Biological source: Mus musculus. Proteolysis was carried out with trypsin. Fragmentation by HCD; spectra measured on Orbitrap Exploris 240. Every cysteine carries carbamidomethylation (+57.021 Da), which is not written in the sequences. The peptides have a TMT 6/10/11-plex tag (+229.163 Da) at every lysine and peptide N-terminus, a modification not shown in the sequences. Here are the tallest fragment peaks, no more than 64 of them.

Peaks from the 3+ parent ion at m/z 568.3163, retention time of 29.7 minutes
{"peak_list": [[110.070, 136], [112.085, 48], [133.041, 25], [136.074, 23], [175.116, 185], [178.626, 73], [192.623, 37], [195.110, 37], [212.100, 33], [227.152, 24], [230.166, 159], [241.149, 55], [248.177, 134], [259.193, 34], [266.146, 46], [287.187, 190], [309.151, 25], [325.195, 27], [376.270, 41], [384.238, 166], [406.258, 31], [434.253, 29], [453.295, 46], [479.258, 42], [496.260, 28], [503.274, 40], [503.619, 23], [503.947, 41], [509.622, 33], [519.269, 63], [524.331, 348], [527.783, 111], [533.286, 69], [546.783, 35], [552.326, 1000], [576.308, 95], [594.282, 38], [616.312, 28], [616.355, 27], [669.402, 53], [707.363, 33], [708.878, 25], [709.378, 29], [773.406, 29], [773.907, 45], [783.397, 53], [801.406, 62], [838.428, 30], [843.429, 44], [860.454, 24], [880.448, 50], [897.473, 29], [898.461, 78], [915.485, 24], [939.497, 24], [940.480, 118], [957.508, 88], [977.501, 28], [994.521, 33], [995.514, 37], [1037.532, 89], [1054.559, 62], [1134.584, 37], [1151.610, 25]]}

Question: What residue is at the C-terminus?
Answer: Residue: arginine (R).

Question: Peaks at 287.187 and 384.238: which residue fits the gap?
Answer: The match is proline (P): gap 97.051, residue mass 97.053.

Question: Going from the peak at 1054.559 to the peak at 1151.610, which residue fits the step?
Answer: A residue mass of 97.053, that of proline (P), matches the observed gap of 97.051.

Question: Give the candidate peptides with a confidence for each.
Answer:
* GPPAPPPNLTSNRR (confident)

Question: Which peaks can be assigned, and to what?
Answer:
b4 552.33
a4 524.33
b1 287.19
y1 175.12
b2 384.24
tag ion 230.17
y8-NH3 940.48
y9++ 527.78
y10++ 576.31
y9-NH3 1037.53
y8 957.51
y9-NH3++ 519.27
y9 1054.56
immonium R-NH3 112.09
a3 453.30
internal PPA 266.15
y7-NH3 843.43
y8++ 479.26
internal PP 195.11
y10-NH3 1134.58
a1 259.19
internal PN 212.10
y13++ iso1 709.38
y5-NH3 616.31
y10 1151.61
internal PPN 309.15
y13++ 708.88
y8-H2O 939.50
y7 860.45

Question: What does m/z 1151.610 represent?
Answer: m/z 1151.610, ion y10, the last 10 residues (PPPNLTSNRR), charge 1+.